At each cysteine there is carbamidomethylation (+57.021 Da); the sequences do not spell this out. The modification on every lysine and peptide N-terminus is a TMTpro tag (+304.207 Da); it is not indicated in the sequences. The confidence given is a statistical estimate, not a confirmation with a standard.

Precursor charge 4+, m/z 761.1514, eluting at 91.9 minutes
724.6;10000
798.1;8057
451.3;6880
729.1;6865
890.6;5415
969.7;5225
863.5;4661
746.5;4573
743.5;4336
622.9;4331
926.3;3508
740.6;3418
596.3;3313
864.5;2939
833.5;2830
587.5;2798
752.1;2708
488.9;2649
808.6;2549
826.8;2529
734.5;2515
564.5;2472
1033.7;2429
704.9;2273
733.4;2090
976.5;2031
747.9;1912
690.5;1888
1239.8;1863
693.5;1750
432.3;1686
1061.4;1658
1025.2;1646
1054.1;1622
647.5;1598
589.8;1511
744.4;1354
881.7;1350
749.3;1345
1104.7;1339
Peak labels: 451.3 = y1 +K | 564.5 = y2 +L | 693.5 = y3 +E | 647.5 = y8++ | 704.9 = y9++ +D | 798.1 = y11++ +SV | 833.5 = y12++ +A | 890.6 = y13++ +N | 926.3 = y14++ +A | 969.7 = y15++ +S | 1033.7 = y16++ +Q | 734.5 = b4 | 863.5 = b5 +E | 976.5 = b6 +L | 1104.7 = b7 +Q | 724.6 = b11++ | 1054.1 = b17++ | 1239.8 = b20++ +LEE | 881.7 = y13-H2O++ | 808.6 = b13-H2O++ | 864.5 = b5 isotope
Possible peptides:
1. VSDQELQSANASVDDSRLEELK, 99%
Modifications: only the fixed ones | Molecular formula: C115[13C]14H215N31[15N]4O48 | Precursor error: -1.5 ppm | Explained intensity: 58% | Bonds covered: 14 of 21 | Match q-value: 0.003 | From protein: Ubiquitin-like modifier-activating enzyme 1 (UBA1, P22314) | Organism: Homo sapiens | Observed mass: 3040.576 Da | Specificity: one end was not made by the enzyme

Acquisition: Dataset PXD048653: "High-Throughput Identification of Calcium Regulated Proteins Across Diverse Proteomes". The sample derives from Homo sapiens. Proteome integral solubility alteration (PISA) thermal stability assays were used to find proteins whose thermostability changes with calcium, across human cell lysate, yeast lysate and mouse mitochondria. In these runs, HEK293T lysates treated with EGTA, calcium, magnesium or calcium plus magnesium were heated over a 42-62 °C gradient, and the soluble fractions were TMTpro-multiplexed and fractionated. Sample details: strain: HEK293T; material: cell lysate, soluble fraction after heating; treatment: thermal gradient 42-62 °C (PISA); fraction: 3. Proteolytic enzyme: trypsin. The instrument was Orbitrap Eclipse, and the fragmentation method was CID. Expect fragment mass errors of up to 0.5 m/z.